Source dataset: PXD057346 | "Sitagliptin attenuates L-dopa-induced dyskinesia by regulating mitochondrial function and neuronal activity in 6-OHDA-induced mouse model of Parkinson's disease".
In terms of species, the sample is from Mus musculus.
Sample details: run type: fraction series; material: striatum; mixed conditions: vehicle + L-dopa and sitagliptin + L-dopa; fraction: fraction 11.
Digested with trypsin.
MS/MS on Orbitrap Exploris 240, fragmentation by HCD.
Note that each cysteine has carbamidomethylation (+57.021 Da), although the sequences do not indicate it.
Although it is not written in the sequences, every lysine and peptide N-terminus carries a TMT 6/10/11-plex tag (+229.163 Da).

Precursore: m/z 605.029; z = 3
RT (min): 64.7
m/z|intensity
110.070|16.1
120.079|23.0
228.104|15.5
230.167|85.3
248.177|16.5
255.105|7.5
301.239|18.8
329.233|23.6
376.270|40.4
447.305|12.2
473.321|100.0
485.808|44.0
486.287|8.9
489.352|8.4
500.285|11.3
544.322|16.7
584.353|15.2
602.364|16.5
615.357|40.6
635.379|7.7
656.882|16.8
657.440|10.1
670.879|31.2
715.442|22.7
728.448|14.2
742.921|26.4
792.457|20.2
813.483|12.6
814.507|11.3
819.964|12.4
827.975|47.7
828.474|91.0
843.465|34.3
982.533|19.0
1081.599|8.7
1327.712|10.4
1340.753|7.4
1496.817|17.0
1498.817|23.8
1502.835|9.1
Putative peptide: VSQALDRVLEPK, probability 0.99
Modifications: only the fixed ones
Formula: C75[13C]8H143N19[15N]2O23
Calculated monoisotopic mass: 1812.0875 Da
Share of listed intensity explained: 60%
Bonds covered: 9 of 11
Protein: U3 small nucleolar RNA-associated protein 15 homolog (Utp15, Q8C7V3)
Position in protein: 373-384
Species: Mus musculus
Measured neutral mass: 1812.065 Da
Interpreted peaks:
230.167 whole tag
301.239 a1
329.233 b1
376.270 y1
473.321 y2
485.808 y6^2+
500.285 b7^2+
544.322 b3
584.353 y3-H2O
602.364 y3
615.357 b4
635.379 y9^2+
670.879 b10^2+
715.442 y4
742.921 y11^2+
814.507 y5
843.465 b6
982.533 b7-NH3
1081.599 b8-NH3
1340.753 b10